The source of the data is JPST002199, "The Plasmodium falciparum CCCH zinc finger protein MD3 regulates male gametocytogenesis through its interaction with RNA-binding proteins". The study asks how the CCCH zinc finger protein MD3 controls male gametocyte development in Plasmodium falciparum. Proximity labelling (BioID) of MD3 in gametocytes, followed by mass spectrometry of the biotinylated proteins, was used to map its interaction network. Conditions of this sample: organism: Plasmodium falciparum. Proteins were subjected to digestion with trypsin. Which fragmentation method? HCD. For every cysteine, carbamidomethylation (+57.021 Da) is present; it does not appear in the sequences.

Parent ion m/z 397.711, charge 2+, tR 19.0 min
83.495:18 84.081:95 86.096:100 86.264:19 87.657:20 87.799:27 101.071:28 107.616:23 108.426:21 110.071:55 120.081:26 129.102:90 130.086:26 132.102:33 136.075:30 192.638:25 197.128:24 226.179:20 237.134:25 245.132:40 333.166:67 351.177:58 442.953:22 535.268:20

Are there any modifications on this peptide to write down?
None.

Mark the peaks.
[(132.102, "y1 +L"), (237.134, "b2 +HV"), (351.177, "b3 +N"), (535.268, "b5 +PS"), (333.166, "b3-H2O"), (86.096, "imm. L/I"), (101.071, "imm. Q"), (110.071, "imm. H")]

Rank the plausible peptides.
HVNPSQL (good)

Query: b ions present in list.
b2, b3 and b5.

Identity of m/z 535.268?
Assignment for m/z 535.268: b5, i.e. the first 5 residues (HVNPS), charge 1+.